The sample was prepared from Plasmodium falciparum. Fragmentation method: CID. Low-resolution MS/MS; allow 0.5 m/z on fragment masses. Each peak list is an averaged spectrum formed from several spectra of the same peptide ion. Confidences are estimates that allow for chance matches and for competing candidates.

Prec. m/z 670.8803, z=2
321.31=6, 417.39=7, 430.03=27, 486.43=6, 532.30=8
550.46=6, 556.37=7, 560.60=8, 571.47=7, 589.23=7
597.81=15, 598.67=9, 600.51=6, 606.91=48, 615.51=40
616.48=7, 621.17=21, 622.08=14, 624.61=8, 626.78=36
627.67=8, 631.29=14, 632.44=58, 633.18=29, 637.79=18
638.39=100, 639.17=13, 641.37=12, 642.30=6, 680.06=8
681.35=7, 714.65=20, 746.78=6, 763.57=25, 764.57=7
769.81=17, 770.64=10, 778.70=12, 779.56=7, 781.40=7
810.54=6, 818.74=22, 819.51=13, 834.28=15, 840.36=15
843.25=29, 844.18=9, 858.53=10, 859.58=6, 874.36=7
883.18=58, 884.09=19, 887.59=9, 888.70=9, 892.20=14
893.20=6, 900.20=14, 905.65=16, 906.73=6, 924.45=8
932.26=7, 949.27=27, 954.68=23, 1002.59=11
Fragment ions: b3-H2O = 321.31; y4 = 417.39; y5 = 532.30; y11++ = 606.91; b6 = 681.35; y8 = 887.59; b8 = 924.45; y9 = 1002.59
Matches:
1. KPLDNIKDNVGK (90%)
Molecular formula: C58H101N17O19
Bonds covered: 6 of 11
From protein: Merozoite surface protein 1 (MSP1, Q8I0U8)
Residues: 241-252
Protein's organism: Plasmodium falciparum
Order not shown by the fragments: P2-L3, N5-I6, N9-K12